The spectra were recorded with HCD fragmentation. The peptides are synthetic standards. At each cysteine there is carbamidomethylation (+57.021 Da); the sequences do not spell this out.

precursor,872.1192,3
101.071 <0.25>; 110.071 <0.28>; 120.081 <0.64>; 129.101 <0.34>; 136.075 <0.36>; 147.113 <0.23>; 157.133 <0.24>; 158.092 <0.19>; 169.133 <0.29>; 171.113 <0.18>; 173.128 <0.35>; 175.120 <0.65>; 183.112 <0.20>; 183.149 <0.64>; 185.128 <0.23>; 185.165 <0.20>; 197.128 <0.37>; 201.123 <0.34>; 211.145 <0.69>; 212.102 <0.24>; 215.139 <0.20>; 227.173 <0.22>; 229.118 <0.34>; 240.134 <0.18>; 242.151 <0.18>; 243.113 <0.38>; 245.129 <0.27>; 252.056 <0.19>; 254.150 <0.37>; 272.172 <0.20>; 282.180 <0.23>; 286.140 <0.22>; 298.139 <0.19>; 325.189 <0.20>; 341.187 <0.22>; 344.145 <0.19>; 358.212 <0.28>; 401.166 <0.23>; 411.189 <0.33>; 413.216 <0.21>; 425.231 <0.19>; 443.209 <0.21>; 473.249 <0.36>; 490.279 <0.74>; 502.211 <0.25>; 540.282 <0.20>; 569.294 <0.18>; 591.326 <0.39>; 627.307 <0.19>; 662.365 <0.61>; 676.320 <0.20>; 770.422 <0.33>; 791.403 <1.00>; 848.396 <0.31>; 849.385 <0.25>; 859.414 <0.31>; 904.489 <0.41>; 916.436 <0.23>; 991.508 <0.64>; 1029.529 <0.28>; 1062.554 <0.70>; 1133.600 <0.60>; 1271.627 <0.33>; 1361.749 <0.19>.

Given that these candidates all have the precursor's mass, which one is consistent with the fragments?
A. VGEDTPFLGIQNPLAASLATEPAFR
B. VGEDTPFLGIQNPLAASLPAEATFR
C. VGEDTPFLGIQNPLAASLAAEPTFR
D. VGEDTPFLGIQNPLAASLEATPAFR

D (VGEDTPFLGIQNPLAASLEATPAFR).

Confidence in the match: almost certain
Peaks accounted for: [(791.403, "y7"), (490.279, "y4"), (1062.554, "y10"), (211.145, "internal-PL"), (175.120, "y1"), (991.508, "y9"), (120.081, "imm F"), (183.149, "internal-PL-CO"), (662.365, "y6"), (1133.600, "y11"), (904.489, "y8"), (591.326, "y5"), (473.249, "y4-NH3"), (173.128, "internal-SL-CO"), (201.123, "internal-SL"), (129.101, "a2"), (1271.627, "b12"), (859.414, "b8"), (1029.529, "b10"), (358.212, "internal-PFL"), (245.129, "internal-PF"), (502.211, "b5"), (101.071, "imm Q"), (157.133, "internal-LA-CO"), (212.102, "internal-NP"), (185.128, "internal-LA"), (916.436, "b9"), (282.180, "internal-PLA"), (401.166, "b4"), (286.140, "b3"), (413.216, "internal-GIQN"), (325.189, "internal-NPL"), (183.112, "internal-SL-H2O"), (158.092, "y1-NH3"), (171.113, "internal-LG"), (242.151, "internal-IQ")]